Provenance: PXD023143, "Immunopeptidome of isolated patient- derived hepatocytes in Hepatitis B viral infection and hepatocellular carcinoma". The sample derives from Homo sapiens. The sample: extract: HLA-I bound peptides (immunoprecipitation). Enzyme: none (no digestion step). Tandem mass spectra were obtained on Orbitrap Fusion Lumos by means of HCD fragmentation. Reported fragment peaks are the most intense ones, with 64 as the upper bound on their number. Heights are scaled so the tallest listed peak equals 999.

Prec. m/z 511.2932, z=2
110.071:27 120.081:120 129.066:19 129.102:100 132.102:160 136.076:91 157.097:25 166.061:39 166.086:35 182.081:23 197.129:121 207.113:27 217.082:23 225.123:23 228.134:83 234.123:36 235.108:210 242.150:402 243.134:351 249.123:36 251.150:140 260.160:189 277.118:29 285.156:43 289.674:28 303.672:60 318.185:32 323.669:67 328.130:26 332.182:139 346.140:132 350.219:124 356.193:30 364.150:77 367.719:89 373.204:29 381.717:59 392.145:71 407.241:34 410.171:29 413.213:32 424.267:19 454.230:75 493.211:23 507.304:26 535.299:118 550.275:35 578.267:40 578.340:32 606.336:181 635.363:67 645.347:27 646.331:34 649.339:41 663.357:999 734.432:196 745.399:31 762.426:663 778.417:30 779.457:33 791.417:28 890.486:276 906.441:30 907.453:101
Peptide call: IHVGQAGVQI - 0.99
Modified residues: none | Error: +0.2 ppm | Intensity explained: 73% | Cleavages seen: 8 of 9 | Residues the ladder does not order: I1-H2
Labelled peaks:
  132.102 y1
  260.160 y2
  251.150 b2
  350.219 b3
  407.241 b4
  535.299 b5
  606.336 b6
  303.672 b6^2+
  663.357 b7
  332.182 b7^2+
  762.426 b8
  381.717 b8^2+
  890.486 b9
  242.150 y2-18
  243.134 y2-17
  645.347 b7-18
  646.331 b7-17
  323.669 b7-17^2+
  745.399 b8-17
  373.204 b8-17^2+
  507.304 a5
  578.340 a6
  635.363 a7
  734.432 a8
  129.066 int AG
  129.102 int VG-28
  157.097 int VG
  228.134 int VQ
  285.156 int VGQ
  356.193 int VGQA
  110.071 imm H